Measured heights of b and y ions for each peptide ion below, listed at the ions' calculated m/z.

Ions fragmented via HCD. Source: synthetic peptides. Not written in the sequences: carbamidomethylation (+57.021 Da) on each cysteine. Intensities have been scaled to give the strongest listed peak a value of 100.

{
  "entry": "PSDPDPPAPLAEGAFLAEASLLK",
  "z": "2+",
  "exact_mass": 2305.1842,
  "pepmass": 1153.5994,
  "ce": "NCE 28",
  "ions": {"898.00": [100, "y18++"], "512.20": [45, "b5"], "1529.86": [17, "y15"], "1795.00": [15, "y18"], "777.34": [14, "b8"], "1004.04": [11, "y20++"], "300.12": [8, "b3"], "1119.64": [4, "y11"], "1248.68": [4, "y12"], "1061.56": [4, "y21++"], "260.20": [3, "y2"], "1319.72": [3, "y13"], "609.25": [3, "b6"], "1697.95": [3, "y17"], "660.39": [2, "y6"], "531.35": [2, "y5"], "460.31": [2, "y4"], "731.43": [2, "y7"], "987.48": [2, "b10"], "844.51": [2, "y8"]}
}

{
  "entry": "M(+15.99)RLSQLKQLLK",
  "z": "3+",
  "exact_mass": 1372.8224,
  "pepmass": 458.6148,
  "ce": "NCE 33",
  "ions": {"147.11": [100, "y1"], "745.40": [47, "b6"], "632.32": [46, "b5"], "629.43": [41, "y5"], "501.28": [34, "b8++"], "260.20": [33, "y2"], "557.82": [33, "b9++"], "873.50": [25, "b7"], "504.26": [24, "b4"], "501.34": [18, "y4"], "373.28": [15, "y3"], "742.52": [13, "y6"], "417.23": [12, "b3"], "304.14": [9, "b2"], "614.37": [6, "b10++"], "316.66": [5, "b5++"], "315.22": [4, "y5++"], "371.76": [3, "y6++"], "252.63": [3, "b4++"]}
}

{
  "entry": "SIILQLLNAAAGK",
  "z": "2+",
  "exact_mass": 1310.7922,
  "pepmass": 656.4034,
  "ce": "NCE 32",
  "ions": {"201.12": [100, "b2"], "314.21": [79, "b3"], "757.46": [63, "y8"], "644.37": [57, "y7"], "885.52": [56, "y9"], "998.60": [50, "y10"], "531.29": [37, "y6"], "275.17": [23, "y3"], "346.21": [18, "y4"], "204.13": [17, "y2"], "1111.68": [17, "y11"], "417.25": [16, "y5"], "427.29": [13, "b4"], "555.35": [5, "b5"], "668.43": [5, "b6"], "147.11": [4, "y1"], "499.80": [3, "y10++"], "443.26": [3, "y9++"], "966.60": [2, "b9"], "556.35": [2, "y11++"], "322.69": [1, "y7++"], "379.23": [1, "y8++"], "781.52": [1, "b7"]}
}